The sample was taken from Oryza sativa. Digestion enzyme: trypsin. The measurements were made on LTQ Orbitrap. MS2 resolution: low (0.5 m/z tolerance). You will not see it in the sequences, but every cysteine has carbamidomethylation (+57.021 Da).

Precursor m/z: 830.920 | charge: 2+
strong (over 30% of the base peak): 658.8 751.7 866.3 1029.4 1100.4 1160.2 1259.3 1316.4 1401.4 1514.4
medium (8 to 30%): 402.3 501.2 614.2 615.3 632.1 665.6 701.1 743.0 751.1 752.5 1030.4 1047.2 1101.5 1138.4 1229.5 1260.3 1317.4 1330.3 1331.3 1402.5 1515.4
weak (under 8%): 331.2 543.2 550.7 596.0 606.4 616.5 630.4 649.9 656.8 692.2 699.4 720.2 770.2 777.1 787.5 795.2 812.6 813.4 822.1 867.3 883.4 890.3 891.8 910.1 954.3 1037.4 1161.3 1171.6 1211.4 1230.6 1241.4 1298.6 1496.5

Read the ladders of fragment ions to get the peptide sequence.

Precursor m/z 830.920, charge 2+, neutral mass 1659.825 Da.

Stepping through the y ions from the C-terminus, beginning from water plus a proton (19.018):
y ion 331.2: +312.2 = tentatively R + R
y ion 402.3: +71.1 = A
y ion 501.2: +98.9 = V
y ion 614.2: +113.0 = L/I
y ion 751.1: +136.9 = H
y ion 866.3: +115.2 = D
y ion 1029.4: +163.1 = Y
y ion 1100.4: +71.0 = A
y ion 1229.5: +129.1 = E
y ion 1316.4: +86.9 = S
From the last y ion to the intact peptide (MH+): 344.4 = a gap of unknown composition

b-ion series, N-terminus onward, starting at 1.007 (a proton):
b ion 632.1: +631.1 = a gap of unknown composition
b ion 795.2: +163.1 = Y
b ion 910.1: +114.9 = D
b ion 1047.2: +137.1 = H
b ion 1160.2: +113.0 = L/I
b ion 1259.3: +99.1 = V
b ion 1330.3: +71.0 = A
b ion 1401.4: +71.1 = A
b ion 1514.4: +113.0 = L/I
Gap between the last b ion and the whole peptide (MH+, less water): 128.4 = K/Q

From these steps alone: [344.4]SEAYDHLVAAL(K/Q). L = Leu or Ile.

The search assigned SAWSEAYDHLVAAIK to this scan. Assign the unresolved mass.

344.4: SAW, 344.148 by calculation
Its calculated mass is 1659.826 Da, and the precursor gives 1659.825.

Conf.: 0.99
Fragment assignments: 331.2 -> y3, 402.3 -> y4, 501.2 -> y5, 543.2 -> b5-H2O, 550.7 -> y10 2+, 614.2 -> y6, 632.1 -> b6, 658.8 -> y12 2+, 665.6 -> b12 2+, 701.1 -> b13 2+, 751.1 -> y7, 751.7 -> y13 2+, 777.1 -> b7-H2O, 795.2 -> b7, 866.3 -> y8, 867.3 -> y8 iso1, 910.1 -> b8, 1029.4 -> y9, 1030.4 -> y9 iso1, 1047.2 -> b9, 1100.4 -> y10, 1101.5 -> y10 iso1, 1160.2 -> b10, 1161.3 -> b10 iso1, 1211.4 -> y11-H2O, 1229.5 -> y11, 1230.6 -> y11 iso1, 1241.4 -> b11-H2O, 1259.3 -> b11, 1260.3 -> b11 iso1, 1298.6 -> y12-H2O, 1316.4 -> y12, 1317.4 -> y12 iso1, 1330.3 -> b12, 1331.3 -> b12 iso1, 1401.4 -> b13, 1402.5 -> b13 iso1, 1496.5 -> b14-H2O, 1514.4 -> b14, 1515.4 -> b14 iso1